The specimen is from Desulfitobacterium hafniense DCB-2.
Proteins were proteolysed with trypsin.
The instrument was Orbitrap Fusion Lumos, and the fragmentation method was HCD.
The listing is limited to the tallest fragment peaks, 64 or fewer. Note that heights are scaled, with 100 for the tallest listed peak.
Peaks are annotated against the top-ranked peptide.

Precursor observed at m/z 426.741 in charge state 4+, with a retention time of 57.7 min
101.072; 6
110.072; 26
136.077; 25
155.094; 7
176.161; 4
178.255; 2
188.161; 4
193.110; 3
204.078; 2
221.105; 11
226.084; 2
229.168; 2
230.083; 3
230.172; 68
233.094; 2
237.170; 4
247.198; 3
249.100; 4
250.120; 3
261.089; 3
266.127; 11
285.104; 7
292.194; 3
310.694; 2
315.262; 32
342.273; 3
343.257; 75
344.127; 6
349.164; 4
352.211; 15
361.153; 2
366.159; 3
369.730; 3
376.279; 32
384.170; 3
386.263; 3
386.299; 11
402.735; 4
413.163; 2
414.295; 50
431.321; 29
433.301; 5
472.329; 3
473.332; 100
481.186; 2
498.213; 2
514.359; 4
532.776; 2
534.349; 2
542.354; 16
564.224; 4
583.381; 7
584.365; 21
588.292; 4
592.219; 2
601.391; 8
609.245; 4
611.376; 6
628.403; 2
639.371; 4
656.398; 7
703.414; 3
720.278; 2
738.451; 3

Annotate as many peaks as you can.
y_1 (376.279) | y_2 (473.332) | y_2++ (237.170) | y_3 (601.391) | y_4 (738.451) | y_4++ (369.730) | b_1 (343.257) | b_2 (414.295) | b_3 (542.354) | b_4 (656.398) | y_3-H2O (583.381) | y_3-NH3 (584.365) | b_4-NH3 (639.371) | a_1 (315.262) | a_2 (386.299) | a_3 (514.359) | a_4 (628.403) | HQ internal (266.127) | M(+15.99)H internal (285.104) | M(+15.99)HQ internal (413.163) | Q immonium (101.072) | H immonium (110.072) | Y immonium (136.077) | intact tag (230.172)

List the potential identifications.
1. (+229.16)-LAQNYM(+15.99)HQPK(+229.16)	0.99

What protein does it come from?
ATP-dependent RNA helicase CshA (Dhaf_3118, B8G080), residues 198 to 207.

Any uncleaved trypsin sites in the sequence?
No.